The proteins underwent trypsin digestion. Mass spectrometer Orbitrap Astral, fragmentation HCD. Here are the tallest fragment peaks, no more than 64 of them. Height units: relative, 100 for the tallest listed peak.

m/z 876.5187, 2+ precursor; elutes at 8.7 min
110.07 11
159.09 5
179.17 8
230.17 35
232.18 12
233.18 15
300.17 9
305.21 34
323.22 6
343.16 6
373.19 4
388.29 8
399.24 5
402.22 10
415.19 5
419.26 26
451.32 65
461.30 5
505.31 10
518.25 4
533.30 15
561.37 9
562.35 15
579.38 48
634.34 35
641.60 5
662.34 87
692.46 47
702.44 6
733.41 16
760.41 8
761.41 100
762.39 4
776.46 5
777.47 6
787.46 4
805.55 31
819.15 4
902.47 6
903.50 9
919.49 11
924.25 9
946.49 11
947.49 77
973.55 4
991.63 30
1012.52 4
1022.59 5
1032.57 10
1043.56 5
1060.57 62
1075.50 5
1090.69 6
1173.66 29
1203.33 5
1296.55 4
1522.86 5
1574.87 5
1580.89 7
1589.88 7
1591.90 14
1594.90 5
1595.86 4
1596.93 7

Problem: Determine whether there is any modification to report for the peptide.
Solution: Yes, the peptide bears a TMTpro tag on the N-terminus and a TMTpro tag on K9.

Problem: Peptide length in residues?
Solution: 9 residues.

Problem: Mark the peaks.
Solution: y1 at 451.32, y2 at 579.38, y3 at 692.46, y4 at 805.55, y5 at 991.63, y6 at 1090.69, b1 at 419.26, b2 at 533.30, b3 at 662.34, b4 at 761.41, b5 at 947.49, b6 at 1060.57, b7 at 1173.66, y2-H2O at 561.37, y2-NH3 at 562.35, a2 at 505.31, a3 at 634.34, a4 at 733.41, a5 at 919.49, a6 at 1032.57, int. WL at 300.17, int. NEV at 343.16, int. VWL at 399.24, int. EVW at 415.19, immonium W at 159.09, whole tag at 305.21

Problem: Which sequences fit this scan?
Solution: [TMTpro]-NNEVWLIQK[TMTpro] - 99%

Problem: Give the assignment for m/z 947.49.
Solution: m/z: 947.49 | Ion: b5 | Description: the first 5 residues (NNEVW), charge 1+

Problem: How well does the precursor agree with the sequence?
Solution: m/z (calc) = 876.5186; error = +0.1 ppm.